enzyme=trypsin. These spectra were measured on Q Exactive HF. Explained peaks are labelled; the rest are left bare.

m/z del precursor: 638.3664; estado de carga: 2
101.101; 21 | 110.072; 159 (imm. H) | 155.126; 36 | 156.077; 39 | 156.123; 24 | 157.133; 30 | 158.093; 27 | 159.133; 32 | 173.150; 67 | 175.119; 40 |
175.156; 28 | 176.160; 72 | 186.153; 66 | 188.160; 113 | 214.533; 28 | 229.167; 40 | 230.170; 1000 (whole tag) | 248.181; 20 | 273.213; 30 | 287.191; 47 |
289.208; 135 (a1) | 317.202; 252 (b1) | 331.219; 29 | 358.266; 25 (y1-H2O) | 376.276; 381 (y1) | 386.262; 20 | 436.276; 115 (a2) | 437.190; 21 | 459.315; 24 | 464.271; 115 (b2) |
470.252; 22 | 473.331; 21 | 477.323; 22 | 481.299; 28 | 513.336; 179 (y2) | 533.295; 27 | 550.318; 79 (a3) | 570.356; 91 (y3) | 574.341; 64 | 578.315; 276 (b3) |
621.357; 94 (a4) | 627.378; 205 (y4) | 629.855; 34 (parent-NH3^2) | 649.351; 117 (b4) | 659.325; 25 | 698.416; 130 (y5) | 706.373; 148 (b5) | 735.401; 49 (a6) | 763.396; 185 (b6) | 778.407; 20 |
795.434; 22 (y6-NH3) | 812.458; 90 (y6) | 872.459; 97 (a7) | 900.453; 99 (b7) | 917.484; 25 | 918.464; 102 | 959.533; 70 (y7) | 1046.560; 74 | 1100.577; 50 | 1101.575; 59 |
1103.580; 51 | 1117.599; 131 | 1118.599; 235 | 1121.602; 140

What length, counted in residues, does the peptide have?
Length: 8 residues.

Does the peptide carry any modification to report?
Affirmative: a TMT 6/10/11-plex tag on the N-terminus and a TMT 6/10/11-plex tag on K8.

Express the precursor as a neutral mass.
First m/z − 1.00728, then × 2: 1274.718 Da.

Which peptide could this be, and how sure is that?
1. [TMT6plex]-SFNAGGHK[TMT6plex]	near certain, 99%

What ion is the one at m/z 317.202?
At m/z 317.202: b1, corresponding to the first residue (S), charge 1+.

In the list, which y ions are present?
y1, y2, y3, y4, y5, y6 and y7.

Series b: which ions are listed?
b1, b2, b3, b4, b5, b6 and b7.